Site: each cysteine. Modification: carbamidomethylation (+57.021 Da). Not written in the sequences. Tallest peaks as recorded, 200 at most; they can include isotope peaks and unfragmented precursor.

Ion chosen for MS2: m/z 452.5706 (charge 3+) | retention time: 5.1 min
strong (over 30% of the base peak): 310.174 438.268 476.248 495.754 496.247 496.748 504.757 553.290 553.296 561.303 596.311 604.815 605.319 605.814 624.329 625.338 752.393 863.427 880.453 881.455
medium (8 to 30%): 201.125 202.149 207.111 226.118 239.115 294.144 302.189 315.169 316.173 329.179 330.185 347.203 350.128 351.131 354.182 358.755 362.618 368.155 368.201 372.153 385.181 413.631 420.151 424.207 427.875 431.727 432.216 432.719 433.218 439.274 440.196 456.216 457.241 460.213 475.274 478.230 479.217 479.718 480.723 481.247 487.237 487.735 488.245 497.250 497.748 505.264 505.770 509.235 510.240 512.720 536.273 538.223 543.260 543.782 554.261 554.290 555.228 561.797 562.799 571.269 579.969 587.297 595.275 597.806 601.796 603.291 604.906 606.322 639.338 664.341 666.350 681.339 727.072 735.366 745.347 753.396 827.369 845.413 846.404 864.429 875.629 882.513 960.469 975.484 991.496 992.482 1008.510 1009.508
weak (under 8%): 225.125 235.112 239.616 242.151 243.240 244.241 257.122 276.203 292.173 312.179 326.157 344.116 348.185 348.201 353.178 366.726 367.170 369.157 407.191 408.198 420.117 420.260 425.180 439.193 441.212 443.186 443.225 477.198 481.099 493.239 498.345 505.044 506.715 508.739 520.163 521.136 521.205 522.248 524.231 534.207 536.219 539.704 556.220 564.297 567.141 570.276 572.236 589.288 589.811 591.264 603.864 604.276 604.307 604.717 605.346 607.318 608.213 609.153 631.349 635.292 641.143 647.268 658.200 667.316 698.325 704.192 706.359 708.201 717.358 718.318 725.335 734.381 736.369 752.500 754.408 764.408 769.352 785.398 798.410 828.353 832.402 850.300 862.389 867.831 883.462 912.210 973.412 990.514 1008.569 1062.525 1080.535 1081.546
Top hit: FSLQQQADKYK (prob. 99%)
Mods: none
Precursor mass error: +1.4 ppm
Share of listed intensity explained: 54%
Protein match: Beta-xylanase (Cthe_0912, A3DDW7)
Protein positions: 470-480
Stretches of unproven order: Y10-K11
Labelled peaks:
m/z 604.815: y10²⁺
m/z 504.757: y8²⁺
m/z 496.247: y8-NH3²⁺
m/z 605.319: y10²⁺ isotope
m/z 438.268: y3
m/z 310.174: y2
m/z 496.748: y8-NH3²⁺ isotope
m/z 495.754: y8-H2O²⁺
m/z 752.393: y6
m/z 624.329: y5
m/z 881.455: y7 isotope
m/z 596.311: y10-NH3²⁺
m/z 476.248: b4
m/z 880.453: y7
m/z 553.296: y4
m/z 863.427: y7-NH3
m/z 561.303: y9²⁺
m/z 625.338: y5 isotope
m/z 735.366: y6-NH3
m/z 864.429: y7-NH3 isotope
m/z 497.250: y8-NH3²⁺ 2nd isotope
m/z 329.179: int. SLQ
m/z 753.396: y6 isotope
m/z 432.216: y7-NH3²⁺
m/z 1008.510: y8
m/z 991.496: y8-NH3
m/z 505.264: y8²⁺ isotope
m/z 497.748: y8-NH3²⁺ 3rd isotope
m/z 431.727: y7-H2O²⁺
m/z 439.274: y3 isotope
m/z 457.241: int. SLQQ
m/z 505.770: y8²⁺ 2nd isotope
m/z 385.181: int. QQQ
m/z 201.125: int. SL
m/z 330.185: int. SLQ isotope
m/z 1009.508: y8 isotope
m/z 456.216: int. QQQA
m/z 432.719: y7-NH3²⁺ isotope
m/z 433.218: y7-NH3²⁺ 2nd isotope
m/z 536.273: y4-NH3
m/z 478.230: int. ADKY
m/z 207.111: a2
m/z 785.398: b7-H2O
m/z 242.151: int. LQ
m/z 604.307: b5
m/z 257.122: int. QQ
m/z 348.185: b3
m/z 734.381: y6-H2O
m/z 420.260: y3-H2O
m/z 443.186: int. QQAD
m/z 407.191: int. DKY
m/z 443.225: int. QADK
m/z 736.369: y6-NH3 isotope
m/z 990.514: y8-H2O
m/z 607.318: y5-NH3

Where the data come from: Source species: Acetivibrio thermocellus DSM 2360. Digestion was done with trypsin. Instrument | timsTOF HT.